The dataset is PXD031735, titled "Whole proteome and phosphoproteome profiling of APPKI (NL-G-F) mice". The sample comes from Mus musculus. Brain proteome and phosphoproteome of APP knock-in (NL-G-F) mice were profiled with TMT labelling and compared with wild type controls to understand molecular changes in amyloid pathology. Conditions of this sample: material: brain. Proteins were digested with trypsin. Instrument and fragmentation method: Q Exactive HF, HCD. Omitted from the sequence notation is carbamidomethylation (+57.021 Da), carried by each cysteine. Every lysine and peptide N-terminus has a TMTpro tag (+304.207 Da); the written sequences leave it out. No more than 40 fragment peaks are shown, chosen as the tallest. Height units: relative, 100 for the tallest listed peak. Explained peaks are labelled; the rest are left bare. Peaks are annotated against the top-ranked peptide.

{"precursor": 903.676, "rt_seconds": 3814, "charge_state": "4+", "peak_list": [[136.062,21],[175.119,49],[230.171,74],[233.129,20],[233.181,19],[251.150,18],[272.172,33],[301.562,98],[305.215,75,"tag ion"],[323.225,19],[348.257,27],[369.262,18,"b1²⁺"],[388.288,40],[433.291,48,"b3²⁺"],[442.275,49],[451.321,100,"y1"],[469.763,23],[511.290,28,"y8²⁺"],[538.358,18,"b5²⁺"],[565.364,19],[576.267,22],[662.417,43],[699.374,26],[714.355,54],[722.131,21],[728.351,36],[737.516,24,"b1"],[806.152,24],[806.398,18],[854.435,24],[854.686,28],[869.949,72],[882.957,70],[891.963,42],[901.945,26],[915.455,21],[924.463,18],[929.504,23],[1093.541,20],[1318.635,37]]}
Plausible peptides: {"KAGPLGGS(+79.97)S(+79.97)YEEEEEEEGGGGGERK via the M+1 peak": "25%", "KAGPLGGS(+79.97)SY(+79.97)EEEEEEEGGGGGERK via the M+1 peak": "15%", "KAGPLGGSS(+79.97)Y(+79.97)EEEEEEEGGGGGERK via the M+1 peak": "15%"}
The site of the modification is ambiguous.
Observed mass: 3610.675 Da (M+1 peak)